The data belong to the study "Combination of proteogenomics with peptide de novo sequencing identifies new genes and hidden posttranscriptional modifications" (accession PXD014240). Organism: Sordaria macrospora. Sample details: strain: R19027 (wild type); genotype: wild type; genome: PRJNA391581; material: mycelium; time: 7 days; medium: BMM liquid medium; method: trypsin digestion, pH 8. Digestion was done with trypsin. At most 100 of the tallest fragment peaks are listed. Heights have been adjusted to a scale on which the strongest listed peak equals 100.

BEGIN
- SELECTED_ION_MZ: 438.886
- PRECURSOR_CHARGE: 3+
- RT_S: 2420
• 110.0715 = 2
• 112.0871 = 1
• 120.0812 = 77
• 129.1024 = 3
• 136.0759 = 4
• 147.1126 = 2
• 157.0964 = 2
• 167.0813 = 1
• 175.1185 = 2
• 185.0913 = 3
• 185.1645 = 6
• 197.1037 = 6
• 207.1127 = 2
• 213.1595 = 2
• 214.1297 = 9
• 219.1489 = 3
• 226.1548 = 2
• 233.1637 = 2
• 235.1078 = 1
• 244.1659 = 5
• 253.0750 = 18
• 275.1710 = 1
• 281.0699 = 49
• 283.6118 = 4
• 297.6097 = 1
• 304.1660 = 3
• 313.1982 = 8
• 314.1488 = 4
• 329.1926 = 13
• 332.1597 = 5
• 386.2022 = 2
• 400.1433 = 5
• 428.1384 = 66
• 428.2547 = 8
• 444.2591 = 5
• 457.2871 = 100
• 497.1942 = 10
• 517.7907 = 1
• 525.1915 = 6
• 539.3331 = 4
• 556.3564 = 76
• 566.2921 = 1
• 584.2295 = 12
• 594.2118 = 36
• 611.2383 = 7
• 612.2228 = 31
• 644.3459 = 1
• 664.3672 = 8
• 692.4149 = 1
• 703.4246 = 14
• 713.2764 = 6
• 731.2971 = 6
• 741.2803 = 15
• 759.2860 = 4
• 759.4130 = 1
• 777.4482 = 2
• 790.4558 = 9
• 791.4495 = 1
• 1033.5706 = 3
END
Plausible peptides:
- C[Pyro-carbamidomethyl]HFPSFVGRPK	fair, 75%
Observed mass: 1313.636 Da
Marked peaks:
ion	m/z
imm. H	110.0715
imm. R-17	112.0871
imm. F	120.0812
y1-18	129.1024
y1	147.1126
internal-VG	157.0964
internal-PS-18	167.0813
internal-PS	185.0913
internal-SF-28	207.1127
internal-GR	214.1297
y2-18	226.1548
internal-SF	235.1078
y2	244.1659
a2	253.0750
b2	281.0699
b5-18^2	297.6097
internal-FVG	304.1660
internal-VGR	313.1982
internal-FPS-18	314.1488
internal-FPS	332.1597
a3	400.1433
b3	428.1384
y8^2	444.2591
y4	457.2871
a4	497.1942
y9^2	517.7907
b4	525.1915
y5-17	539.3331
y5	556.3564
a5	584.2295
b5-18	594.2118
b5	612.2228
internal-PSFVGR	644.3459
y6	703.4246
a6	731.2971
b6-18	741.2803
b6	759.2860
y7	790.4558